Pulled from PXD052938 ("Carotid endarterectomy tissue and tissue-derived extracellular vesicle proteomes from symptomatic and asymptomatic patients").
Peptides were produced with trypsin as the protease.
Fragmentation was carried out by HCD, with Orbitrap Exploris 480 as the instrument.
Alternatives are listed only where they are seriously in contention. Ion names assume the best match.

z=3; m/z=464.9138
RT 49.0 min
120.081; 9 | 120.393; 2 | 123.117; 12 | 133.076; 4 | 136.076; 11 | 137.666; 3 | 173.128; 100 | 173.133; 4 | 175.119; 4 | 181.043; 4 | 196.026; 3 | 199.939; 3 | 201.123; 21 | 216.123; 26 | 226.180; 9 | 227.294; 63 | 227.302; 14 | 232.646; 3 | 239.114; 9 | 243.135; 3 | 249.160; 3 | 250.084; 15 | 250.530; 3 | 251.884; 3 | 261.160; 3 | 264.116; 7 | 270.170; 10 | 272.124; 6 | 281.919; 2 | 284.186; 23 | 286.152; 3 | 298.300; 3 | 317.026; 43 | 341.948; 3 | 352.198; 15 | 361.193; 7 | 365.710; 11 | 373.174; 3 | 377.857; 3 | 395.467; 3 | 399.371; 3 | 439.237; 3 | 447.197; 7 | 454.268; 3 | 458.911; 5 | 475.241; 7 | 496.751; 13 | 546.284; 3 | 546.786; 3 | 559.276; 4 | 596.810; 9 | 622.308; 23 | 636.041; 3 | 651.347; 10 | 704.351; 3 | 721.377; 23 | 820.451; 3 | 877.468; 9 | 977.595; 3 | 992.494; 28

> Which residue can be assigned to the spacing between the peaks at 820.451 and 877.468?
gap=57.017; residue=glycine (G); residue mass=57.021

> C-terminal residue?
That is arginine (R).

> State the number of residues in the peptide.
It contains 12 residues.

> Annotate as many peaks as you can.
175.119 → y1
475.241 → y3
622.308 → y4
721.377 → y5
361.193 → y5^2
820.451 → y6
877.468 → y7
439.237 → y7^2
992.494 → y8
496.751 → y8^2
546.284 → y9^2
596.810 → y10^2
201.123 → b2
704.351 → y5-NH3
173.128 → a2
458.911 → p-H2O^3
272.124 → int VDG
373.174 → int TVDG
120.081 → immonium F
136.076 → immonium Y
546.786 → y9^2 isotope

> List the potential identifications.
  SLTVDGVVFHYR (prob. 0.99)

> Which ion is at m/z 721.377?
m/z 721.377 is assigned as y5, that is, the last 5 residues (VFHYR), charge 1+.

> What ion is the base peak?
For m/z 173.128, the assignment is a2: the first 2 residues (SL), charge 1+, minus CO.

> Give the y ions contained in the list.
y1, y3, y4, y5, y6, y7, y8, y9 and y10.